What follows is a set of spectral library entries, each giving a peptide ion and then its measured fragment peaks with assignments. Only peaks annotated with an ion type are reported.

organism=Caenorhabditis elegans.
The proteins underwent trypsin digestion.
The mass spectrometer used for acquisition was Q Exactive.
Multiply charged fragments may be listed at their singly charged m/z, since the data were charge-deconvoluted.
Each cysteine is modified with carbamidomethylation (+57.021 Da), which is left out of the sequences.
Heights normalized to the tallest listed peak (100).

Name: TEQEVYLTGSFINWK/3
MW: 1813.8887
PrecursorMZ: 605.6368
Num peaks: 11
147.113 29 y1
159.091 34 immonium W
203.102 75 a2
258.109 25 int(EQ)
333.192 45 y2
447.235 60 y3
560.317 17 y4
587.267 26 b5
750.331 16 b6
851.441 100 y7
952.485 29 y8
Match confidence: 0.99

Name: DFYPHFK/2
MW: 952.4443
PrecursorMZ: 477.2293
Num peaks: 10
147.112 10 y1
235.105 100 a2
257.139 5 int(HF-CO)
263.102 10 b2
285.134 5 int(HF)
294.181 8 y2
398.182 4 int(YPH)
431.239 28 y3
528.293 37 y4
691.362 8 y5
Match confidence: 0.98

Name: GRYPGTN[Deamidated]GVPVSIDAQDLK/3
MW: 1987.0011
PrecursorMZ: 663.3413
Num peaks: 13
147.112 45 y1
260.197 9 y2
284.161 9 int(PVS)
543.299 19 y10++
574.320 7 y5
689.344 7 y6
747.346 22 b7
804.362 63 b8
875.439 81 a9
889.462 85 y8
903.430 100 b9
988.536 7 y9
1085.595 36 y10
Match confidence: 0.90